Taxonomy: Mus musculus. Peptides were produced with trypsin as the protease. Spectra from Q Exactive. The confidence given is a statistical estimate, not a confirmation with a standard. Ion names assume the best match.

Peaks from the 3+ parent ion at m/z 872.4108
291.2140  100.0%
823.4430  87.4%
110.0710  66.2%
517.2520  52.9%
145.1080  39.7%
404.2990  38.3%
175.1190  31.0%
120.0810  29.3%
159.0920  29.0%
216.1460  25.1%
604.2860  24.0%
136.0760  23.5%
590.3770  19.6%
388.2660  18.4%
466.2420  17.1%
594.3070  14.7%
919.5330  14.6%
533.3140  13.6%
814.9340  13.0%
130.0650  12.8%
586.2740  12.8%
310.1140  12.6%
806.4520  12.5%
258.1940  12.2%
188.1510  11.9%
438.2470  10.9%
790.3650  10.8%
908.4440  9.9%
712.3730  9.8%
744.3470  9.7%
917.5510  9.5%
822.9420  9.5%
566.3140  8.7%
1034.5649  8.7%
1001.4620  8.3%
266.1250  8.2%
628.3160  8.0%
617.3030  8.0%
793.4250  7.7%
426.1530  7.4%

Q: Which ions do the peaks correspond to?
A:
- 291.21: y1 +K[iTRAQ4plex]
- 404.30: y2 +L
- 590.38: y3 +W
- 806.45: y5 +SE
- 919.53: y6 +L
- 1034.56: y7 +D
- 216.15: b1 +[iTRAQ4plex]-A
- 517.25: b3 +WD
- 604.29: b4 +S
- 790.37: b5 +W
- 586.27: b4-H2O
- 1001.46: b7-H2O
- 188.15: a1
- 266.13: QH internal
- 310.11: GHD internal
- 426.15: QHC[Carbamidomethyl] internal
- 110.07: Imm-H
- 159.09: Imm-W
- 145.11: whole tag

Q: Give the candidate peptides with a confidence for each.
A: [iTRAQ4plex]-AWDSWTQHC[Carbamidomethyl]AGHDLSEWLK[iTRAQ4plex]
ID confidence: 0.99